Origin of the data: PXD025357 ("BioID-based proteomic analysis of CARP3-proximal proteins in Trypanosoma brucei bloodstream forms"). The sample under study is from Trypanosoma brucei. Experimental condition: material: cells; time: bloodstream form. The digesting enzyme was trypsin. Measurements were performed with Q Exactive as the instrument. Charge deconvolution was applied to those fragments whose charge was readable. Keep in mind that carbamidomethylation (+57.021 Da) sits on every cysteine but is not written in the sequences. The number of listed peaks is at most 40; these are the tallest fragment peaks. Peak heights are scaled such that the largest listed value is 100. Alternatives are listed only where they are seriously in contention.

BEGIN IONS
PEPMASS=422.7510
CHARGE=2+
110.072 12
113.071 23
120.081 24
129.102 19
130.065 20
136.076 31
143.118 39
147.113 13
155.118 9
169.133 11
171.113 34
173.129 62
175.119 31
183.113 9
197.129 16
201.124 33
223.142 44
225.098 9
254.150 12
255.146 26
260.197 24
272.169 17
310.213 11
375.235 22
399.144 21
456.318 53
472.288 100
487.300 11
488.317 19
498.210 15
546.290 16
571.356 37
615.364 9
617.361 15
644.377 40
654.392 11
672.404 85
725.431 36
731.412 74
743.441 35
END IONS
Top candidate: LSGMPVLK
How sure: 0.99
PTMs: none
Theoretical neutral mass: 843.4888 Da
Error: -1.6 ppm
Matched intensity: 30%
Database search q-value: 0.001
Taxon: Trypanosoma brucei
Order taken from the database: G3-M4, P5-V6
Peaks accounted for: 731.412 [y_7] | 173.129 [a_2] | 456.318 [y_4] | 644.377 [y_6] | 201.124 [b_2] | 260.197 [y_2] | 129.102 [y_1-18] | 147.113 [y_1] | 310.213 [PVL internal] | 183.113 [b_2-18]